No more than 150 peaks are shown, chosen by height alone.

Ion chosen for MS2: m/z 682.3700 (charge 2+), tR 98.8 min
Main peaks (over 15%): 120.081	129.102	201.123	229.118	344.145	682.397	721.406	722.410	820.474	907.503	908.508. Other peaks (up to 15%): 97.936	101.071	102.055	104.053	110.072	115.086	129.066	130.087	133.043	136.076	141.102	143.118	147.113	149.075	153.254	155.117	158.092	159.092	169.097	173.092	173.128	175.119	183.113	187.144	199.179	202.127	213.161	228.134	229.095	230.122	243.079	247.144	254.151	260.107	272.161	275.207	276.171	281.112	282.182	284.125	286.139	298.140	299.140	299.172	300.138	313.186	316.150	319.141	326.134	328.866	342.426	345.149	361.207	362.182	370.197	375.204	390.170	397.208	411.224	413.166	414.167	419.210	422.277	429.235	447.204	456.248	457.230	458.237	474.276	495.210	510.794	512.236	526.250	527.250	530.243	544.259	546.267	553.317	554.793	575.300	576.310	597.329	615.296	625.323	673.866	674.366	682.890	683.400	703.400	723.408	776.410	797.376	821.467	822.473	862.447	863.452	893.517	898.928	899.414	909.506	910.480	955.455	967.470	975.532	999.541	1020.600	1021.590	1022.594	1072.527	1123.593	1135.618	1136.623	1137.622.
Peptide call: DLDLSVPAMFKK
Estimated probability: 99%
Formula: C62H102N14O18S
Precursor error: +2.7 ppm
Intensity explained: 69%
Cleavages seen: 9 of 11
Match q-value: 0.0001
Source protein: Leucine-rich repeat-containing protein 47 (NEMVEDRAFT_v1g203816, A7RY02)
Residues: 303-314
Observed mass: 1362.725 Da
Matched peaks:
104.053,imm. M
120.081,imm. F
129.102,y1-18
130.087,y1-17
141.102,PA-28 internal
147.113,y1
169.097,PA internal
201.123,a2
202.127,a2 13C
229.118,b2
230.122,b2 13C
275.207,y2
276.171,FK internal
300.138,PAM internal
316.150,a3
326.134,b3-18
344.145,b3
345.149,b3 13C
361.207,y6^2
422.277,y3
429.235,a4
447.204,PAMF internal
457.230,b4
458.237,b4 13C
510.794,y9^2
526.250,b5-18
527.250,b5-18 13C
544.259,b5
553.317,y4
575.300,PAMFK internal
625.323,b6-18
721.406,y6
722.410,y6 13C
723.408,y6 13C2
820.474,y7
907.503,y8
908.508,y8 13C
909.506,y8 13C2
1135.618,y10
1136.623,y10 13C
1137.622,y10 13C2

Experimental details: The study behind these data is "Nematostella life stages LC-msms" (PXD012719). Sample origin: Nematostella vectensis. The proteins had been digested by trypsin. The fragmentation method was HCD, and the measurements were made on Q Exactive.